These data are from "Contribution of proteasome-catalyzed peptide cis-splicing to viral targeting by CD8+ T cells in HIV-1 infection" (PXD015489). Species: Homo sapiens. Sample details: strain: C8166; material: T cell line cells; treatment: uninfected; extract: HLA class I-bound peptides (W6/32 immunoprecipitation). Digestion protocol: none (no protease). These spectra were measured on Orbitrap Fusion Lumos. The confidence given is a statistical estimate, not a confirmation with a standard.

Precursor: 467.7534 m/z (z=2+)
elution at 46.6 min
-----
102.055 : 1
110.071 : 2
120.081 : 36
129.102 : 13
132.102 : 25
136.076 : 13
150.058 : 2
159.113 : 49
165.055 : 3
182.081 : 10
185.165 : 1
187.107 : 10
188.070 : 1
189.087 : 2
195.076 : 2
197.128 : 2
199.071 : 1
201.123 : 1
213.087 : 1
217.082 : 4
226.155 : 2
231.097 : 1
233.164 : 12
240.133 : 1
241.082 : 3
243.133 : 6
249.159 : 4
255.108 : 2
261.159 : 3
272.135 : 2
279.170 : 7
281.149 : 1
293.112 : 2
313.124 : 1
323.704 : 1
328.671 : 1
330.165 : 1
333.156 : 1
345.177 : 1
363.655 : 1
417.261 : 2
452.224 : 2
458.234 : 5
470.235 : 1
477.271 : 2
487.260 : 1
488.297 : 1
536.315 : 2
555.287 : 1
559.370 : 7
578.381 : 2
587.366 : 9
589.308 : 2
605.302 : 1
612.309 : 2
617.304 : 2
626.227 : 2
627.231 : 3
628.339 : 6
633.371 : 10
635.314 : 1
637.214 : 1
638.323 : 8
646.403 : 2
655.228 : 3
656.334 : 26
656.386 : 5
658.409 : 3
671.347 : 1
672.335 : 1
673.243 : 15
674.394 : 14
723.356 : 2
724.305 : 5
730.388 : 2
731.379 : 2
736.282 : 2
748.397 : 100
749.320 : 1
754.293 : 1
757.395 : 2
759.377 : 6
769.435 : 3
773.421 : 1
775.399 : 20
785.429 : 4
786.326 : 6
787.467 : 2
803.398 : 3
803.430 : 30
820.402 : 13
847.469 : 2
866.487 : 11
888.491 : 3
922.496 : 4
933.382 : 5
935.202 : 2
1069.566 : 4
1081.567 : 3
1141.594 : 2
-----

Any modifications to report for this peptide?
The answer is no.

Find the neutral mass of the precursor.
It is 933.492 Da, since (m/z − 1.00728) × 2 gives that value.

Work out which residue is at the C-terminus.
Leucine or isoleucine, i.e. L/I.

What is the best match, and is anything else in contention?
SVDRPTFL (prob. 99%)

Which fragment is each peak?
120.08 -> imm(F), 132.10 -> y1, 159.11 -> a2, 187.11 -> b2, 261.16 -> y2-H2O, 272.14 -> internal DR, 279.17 -> y2, 328.67 -> b6 2+, 458.23 -> b4, 470.24 -> internal DRPT, 477.27 -> y4, 555.29 -> b5, 628.34 -> a6, 633.37 -> y5, 638.32 -> b6-H2O, 656.33 -> b6, 730.39 -> y6-H2O, 731.38 -> y6-NH3, 748.40 -> y6, 803.40 -> b7, 847.47 -> y7

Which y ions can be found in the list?
y1, y2, y4, y5, y6 and y7.

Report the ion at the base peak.
Identity of m/z 748.397: y6 - the last 6 residues (DRPTFL), charge 1+.

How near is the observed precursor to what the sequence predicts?
Expected m/z 467.7533; deviation +0.3 ppm.

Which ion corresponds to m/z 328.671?
mz=328.671; ion=b6 2+; description=the first 6 residues (SVDRPT), charge 2+